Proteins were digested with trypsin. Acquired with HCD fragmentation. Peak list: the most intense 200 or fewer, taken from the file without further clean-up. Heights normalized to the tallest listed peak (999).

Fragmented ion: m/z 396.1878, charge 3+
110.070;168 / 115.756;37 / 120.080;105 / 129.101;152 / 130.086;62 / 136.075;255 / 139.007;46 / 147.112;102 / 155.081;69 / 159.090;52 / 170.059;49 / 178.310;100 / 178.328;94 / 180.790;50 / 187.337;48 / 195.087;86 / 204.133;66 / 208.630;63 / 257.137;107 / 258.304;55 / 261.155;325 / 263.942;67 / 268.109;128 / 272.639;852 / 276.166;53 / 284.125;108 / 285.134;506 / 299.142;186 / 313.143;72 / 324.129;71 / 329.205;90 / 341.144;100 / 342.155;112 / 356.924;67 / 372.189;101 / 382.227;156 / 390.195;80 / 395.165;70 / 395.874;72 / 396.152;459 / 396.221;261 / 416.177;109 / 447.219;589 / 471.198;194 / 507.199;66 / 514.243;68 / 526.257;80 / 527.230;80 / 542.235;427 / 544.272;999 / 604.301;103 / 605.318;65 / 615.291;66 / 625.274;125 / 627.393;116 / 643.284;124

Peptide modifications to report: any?
No, nothing to report.

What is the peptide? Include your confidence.
FHGEATPGEGGK [high, 99%]

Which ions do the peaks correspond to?
mz,ion
147.11,y1
204.13,y2
261.16,y3
390.20,y4
447.22,y5
544.27,y6
272.64,y6^2
285.13,b2
342.16,b3
471.20,b4
542.24,b5
643.28,b6
129.10,y1-H2O
130.09,y1-NH3
372.19,y4-H2O
526.26,y6-H2O
625.27,b6-H2O
313.14,b6-H2O^2
257.14,a2
514.24,a5
615.29,a6
155.08,internal PG
195.09,internal HG
284.13,internal PGE
324.13,internal HGE
341.14,internal PGEG
395.17,internal HGEA
110.07,immonium H
120.08,immonium F

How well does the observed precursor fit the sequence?
The theoretical value, m/z 396.1878, yields a relative error of +0.1 ppm.

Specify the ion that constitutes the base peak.
Assignment for m/z 544.272: y6, i.e. the last 6 residues (PGEGGK), charge 1+.

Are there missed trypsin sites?
Missed cleavages: none.

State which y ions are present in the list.
y1, y2, y3, y4, y5 and y6.